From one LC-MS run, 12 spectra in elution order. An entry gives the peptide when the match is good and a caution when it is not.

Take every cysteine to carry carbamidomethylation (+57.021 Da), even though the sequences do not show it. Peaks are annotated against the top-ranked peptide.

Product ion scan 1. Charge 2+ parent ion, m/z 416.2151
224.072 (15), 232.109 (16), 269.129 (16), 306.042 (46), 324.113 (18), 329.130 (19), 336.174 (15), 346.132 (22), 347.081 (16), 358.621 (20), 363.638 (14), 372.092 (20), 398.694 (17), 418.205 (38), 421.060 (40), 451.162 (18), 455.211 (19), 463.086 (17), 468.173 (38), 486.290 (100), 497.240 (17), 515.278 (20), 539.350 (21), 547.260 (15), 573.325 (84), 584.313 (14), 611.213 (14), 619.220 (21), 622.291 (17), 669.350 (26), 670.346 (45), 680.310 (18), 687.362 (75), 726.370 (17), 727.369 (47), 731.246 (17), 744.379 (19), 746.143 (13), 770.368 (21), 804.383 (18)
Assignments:
- 346.132: b4
- 486.290: y4
- 573.325: y5
- 669.350: y6-H2O
- 670.346: y6-NH3
- 687.362: y6
- 726.370: y7-H2O
- 727.369: y7-NH3
- 744.379: y7
Leading candidate: SGNSPEIK
Confidence in the match: 0.99
Lower-ranked matches: none in contention

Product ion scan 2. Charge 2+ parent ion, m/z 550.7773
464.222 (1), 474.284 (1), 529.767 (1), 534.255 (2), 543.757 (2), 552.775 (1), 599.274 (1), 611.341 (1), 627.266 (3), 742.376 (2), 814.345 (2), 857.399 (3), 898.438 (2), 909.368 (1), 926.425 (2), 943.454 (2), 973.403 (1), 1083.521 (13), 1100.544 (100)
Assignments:
- 474.284: y3
- 599.274: a5
- 611.341: y4
- 627.266: b5
- 742.376: y5
- 857.399: y6
- 898.438: a7
- 926.425: b7
- 1100.544: prec
Leading candidate: SRDMHWLR
Confidence in the match: 0.90
Lower-ranked matches: none in contention

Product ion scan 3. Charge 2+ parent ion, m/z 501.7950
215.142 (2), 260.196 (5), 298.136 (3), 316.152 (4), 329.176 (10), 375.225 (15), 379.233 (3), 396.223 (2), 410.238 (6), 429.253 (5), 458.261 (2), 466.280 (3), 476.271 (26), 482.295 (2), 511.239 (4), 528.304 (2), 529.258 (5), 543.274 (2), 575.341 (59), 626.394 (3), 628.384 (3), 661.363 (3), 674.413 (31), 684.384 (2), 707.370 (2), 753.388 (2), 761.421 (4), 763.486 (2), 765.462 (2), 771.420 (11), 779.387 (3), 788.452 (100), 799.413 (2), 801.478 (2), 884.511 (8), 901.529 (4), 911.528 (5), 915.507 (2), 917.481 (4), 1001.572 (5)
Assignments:
- 215.142: b2
- 260.196: y2
- 316.152: VTD internal
- 329.176: b3
- 375.225: y3
- 410.238: b4-H2O
- 458.261: y4-H2O
- 476.271: y4
- 575.341: y5
- 674.413: y6
- 771.420: y7-NH3
- 788.452: y7
- 884.511: y8-NH3
- 901.529: y8
Leading candidate: TLNVVTDLK
Confidence in the match: 0.99
Lower-ranked matches: none in contention

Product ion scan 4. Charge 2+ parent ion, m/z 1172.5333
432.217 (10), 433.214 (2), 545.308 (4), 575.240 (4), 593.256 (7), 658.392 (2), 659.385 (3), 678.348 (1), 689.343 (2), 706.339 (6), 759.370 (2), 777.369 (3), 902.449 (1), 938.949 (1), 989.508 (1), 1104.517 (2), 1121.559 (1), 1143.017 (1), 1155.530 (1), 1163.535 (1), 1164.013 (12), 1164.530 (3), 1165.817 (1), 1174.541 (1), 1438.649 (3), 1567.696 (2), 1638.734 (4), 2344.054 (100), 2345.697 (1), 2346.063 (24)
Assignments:
- 432.217: y3
- 545.308: y4
- 575.240: b6-H2O
- 593.256: b6
- 658.392: y5
- 678.348: a7
- 706.339: b7
- 759.370: b8-H2O
- 777.369: b8
- 902.449: y7
- 938.949: y17-NH3^2+
- 989.508: y8
- 1163.535: prec-H2O^2+
- 1164.013: prec-NH3^2+
- 1438.649: y12
- 1567.696: y13
- 1638.734: y14
- 2344.054: prec
Leading candidate: ATYDAAIAENTSM(+15.99)SDELIQER
Confidence in the match: 0.90
Lower-ranked matches: none in contention

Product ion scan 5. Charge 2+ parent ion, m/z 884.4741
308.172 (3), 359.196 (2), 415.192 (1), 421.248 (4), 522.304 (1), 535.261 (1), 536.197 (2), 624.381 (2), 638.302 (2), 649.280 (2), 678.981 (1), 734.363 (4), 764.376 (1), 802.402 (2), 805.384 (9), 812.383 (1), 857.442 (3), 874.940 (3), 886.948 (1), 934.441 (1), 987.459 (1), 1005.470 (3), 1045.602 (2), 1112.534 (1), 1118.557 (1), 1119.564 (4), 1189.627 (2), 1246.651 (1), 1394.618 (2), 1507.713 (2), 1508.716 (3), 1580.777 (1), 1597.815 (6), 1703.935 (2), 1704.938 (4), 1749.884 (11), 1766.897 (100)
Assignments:
- 308.172: b3
- 359.196: y3
- 421.248: b4
- 522.304: b5
- 802.402: b16-H2O^2+
- 1112.534: b11
- 1246.651: y12
- 1580.777: y15-NH3
- 1597.815: y15
Leading candidate: GIHLTSTM(+15.99)SPAIALDPK
Confidence in the match: 0.90
Lower-ranked matches: none in contention
Probably co-isolated: ADIDYALAEAHTTYGR [z=2] - b6 649.280, y6 734.363, y8 934.441, y9 1005.470, y10 1118.557

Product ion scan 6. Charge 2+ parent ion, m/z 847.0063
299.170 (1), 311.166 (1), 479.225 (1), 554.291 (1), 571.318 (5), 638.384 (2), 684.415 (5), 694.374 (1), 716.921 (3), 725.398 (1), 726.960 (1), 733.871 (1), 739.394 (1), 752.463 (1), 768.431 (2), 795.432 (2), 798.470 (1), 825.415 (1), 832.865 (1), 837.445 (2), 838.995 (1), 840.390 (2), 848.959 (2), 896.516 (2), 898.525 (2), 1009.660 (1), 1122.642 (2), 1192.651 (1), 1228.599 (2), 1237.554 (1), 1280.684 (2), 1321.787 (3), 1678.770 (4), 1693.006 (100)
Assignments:
- 554.291: y6-NH3
- 571.318: y6
- 684.415: y7
- 716.921: b15^2+
- 896.516: b9
- 1009.660: y10
- 1321.787: y13
- 1693.006: prec
Leading candidate: SGVKPNTVLLIPAAANK
Confidence in the match: 0.90
Lower-ranked matches: none in contention

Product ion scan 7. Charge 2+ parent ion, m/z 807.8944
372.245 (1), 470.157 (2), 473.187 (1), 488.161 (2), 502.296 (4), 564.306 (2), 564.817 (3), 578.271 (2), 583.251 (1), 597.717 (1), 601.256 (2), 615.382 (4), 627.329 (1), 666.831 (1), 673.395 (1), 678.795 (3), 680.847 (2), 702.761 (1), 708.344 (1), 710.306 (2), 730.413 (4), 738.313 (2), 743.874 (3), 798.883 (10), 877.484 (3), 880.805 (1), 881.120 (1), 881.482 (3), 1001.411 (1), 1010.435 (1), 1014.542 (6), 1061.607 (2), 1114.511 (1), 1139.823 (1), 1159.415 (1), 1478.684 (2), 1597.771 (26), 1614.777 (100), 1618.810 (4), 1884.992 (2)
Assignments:
- 470.157: b5-H2O
- 488.161: b5
- 502.296: y4
- 564.306: y9^2+
- 601.256: b6
- 615.382: y5
- 730.413: y6
- 738.313: b7
- 798.883: prec-H2O^2+
- 877.484: y7
- 1014.542: y8
- 1614.777: prec
Leading candidate: EAGDDIHFDLNQLK
Confidence in the match: 0.90
Lower-ranked matches: none in contention

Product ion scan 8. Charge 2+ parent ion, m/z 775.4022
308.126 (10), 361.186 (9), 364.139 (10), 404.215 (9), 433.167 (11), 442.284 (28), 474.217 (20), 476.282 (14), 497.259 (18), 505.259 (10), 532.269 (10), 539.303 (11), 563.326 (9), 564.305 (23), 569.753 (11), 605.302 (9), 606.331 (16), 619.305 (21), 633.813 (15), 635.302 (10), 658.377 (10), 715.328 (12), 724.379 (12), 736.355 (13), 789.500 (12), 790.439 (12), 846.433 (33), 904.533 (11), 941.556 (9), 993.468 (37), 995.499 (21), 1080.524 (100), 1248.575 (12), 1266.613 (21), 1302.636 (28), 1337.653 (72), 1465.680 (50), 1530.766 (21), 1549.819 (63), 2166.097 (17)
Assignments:
- 404.215: y3
- 497.259: y8^2+
- 505.259: y4
- 539.303: b5-H2O
- 619.305: y5
- 633.813: y10^2+
- 846.433: y7
- 1080.524: y9
- 1266.613: y10
- 1337.653: y11
Leading candidate: IVAWSFLNNTEQK
Confidence in the match: 0.99
Lower-ranked matches: none in contention

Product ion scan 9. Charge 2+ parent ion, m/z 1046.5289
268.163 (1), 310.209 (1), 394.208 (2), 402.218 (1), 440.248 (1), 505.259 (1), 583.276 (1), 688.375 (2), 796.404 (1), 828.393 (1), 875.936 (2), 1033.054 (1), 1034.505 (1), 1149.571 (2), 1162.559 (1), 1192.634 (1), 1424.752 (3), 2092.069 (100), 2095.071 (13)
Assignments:
- 688.375: b6
- 1162.559: b10
- 1192.634: y12
- 2092.069: prec
Leading candidate: LPTYNVPDDFLGSGITSAPK
Confidence in the match: 0.60
Lower-ranked matches: none in contention

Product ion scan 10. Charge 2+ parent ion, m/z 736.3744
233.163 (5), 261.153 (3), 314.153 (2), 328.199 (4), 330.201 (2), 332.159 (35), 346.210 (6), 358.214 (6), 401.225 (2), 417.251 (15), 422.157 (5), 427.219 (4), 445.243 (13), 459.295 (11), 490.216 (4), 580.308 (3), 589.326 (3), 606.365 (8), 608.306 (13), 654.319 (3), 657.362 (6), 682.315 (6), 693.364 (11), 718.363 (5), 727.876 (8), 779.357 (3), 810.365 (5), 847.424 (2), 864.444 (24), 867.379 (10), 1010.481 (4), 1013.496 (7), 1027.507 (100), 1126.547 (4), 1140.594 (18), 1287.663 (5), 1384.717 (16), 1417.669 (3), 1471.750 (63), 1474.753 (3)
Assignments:
- 314.153: b3-H2O
- 328.199: y3-H2O
- 332.159: b3
- 346.210: y3
- 358.214: PFI internal
- 417.251: a4
- 422.157: YEE internal
- 445.243: b4
- 459.295: y4
- 589.326: y5-NH3
- 606.365: y5
- 608.306: b5
- 718.363: y6-NH3
- 727.876: prec-NH3^2+
- 779.357: PFIYEE internal
- 847.424: y7-NH3
- 864.444: y7
- 1010.481: y8-NH3
- 1027.507: y8
- 1126.547: b9
- 1140.594: y9
- 1287.663: y10
- 1384.717: y11
- 1471.750: prec
Leading candidate: SPFIYEEFLQAK
Confidence in the match: 0.99
Lower-ranked matches: none in contention

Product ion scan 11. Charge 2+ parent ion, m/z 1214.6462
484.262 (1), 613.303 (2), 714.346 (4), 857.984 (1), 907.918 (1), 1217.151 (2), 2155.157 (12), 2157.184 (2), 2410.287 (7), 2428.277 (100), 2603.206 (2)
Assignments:
- 484.262: b4
- 613.303: b5
- 714.346: b6
- 857.984: y17^2+
- 2155.157: y21
- 2428.277: prec
Leading candidate: LCPIETPEGPNIGLISSLGVYAK
Confidence in the match: 0.60
Lower-ranked matches: none in contention

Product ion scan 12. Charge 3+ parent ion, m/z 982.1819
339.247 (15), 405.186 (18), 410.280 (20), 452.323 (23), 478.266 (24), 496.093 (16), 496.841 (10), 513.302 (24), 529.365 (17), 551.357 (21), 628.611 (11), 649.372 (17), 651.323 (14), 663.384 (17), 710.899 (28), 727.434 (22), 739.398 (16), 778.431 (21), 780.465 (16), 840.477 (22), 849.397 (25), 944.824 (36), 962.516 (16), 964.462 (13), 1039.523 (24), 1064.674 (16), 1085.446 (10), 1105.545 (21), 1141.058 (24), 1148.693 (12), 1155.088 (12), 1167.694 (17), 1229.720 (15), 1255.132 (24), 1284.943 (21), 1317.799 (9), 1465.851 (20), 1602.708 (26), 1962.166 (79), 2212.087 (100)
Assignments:
- 551.357: b6
- 849.397: y14^2+
- 1085.446: y8
- 1105.545: y20^2+
- 1141.058: y21^2+
Leading candidate: IAGPVIIAGSLLAAPILMASQNWDDHDR
Confidence in the match: 0.60
Lower-ranked matches: none in contention

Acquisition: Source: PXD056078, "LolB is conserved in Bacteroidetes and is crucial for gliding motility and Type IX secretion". The sample is from Flavobacterium johnsoniae. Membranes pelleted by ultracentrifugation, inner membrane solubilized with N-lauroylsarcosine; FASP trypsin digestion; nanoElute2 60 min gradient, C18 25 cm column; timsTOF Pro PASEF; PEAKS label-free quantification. Proteins were cut into peptides with trypsin. The instrument used was timsTOF Pro.